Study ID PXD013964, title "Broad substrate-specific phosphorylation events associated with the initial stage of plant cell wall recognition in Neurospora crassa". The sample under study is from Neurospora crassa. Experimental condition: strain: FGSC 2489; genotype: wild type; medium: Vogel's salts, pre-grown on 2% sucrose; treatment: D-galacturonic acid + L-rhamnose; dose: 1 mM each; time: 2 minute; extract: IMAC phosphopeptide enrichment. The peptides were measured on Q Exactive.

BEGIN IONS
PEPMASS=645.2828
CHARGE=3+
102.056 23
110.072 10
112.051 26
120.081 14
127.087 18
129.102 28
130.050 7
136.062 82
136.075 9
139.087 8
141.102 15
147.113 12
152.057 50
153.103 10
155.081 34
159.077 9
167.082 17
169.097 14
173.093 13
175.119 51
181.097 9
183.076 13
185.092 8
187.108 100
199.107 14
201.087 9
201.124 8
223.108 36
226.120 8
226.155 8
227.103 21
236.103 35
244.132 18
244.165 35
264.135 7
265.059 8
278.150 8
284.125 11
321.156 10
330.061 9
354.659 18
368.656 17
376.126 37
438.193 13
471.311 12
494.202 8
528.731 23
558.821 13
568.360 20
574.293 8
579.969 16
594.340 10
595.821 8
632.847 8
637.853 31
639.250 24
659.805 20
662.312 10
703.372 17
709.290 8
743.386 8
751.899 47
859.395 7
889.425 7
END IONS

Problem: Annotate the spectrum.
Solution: 175.119 y1 | 751.899 y13^2 | 637.853 y11^2 | 167.082 b2-98 | 703.372 y12^2 | 558.821 y9^2 | 471.311 y4 | 594.340 y10^2 | 136.075 immonium Y | 265.059 b2 | 743.386 y13-17^2

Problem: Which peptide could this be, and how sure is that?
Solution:
- S[Phospho]PS[Phospho]PMSAPQYTRPAKR	high

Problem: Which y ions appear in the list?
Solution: y1, y4, y9, y10, y11, y12 and y13.

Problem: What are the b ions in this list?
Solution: b2.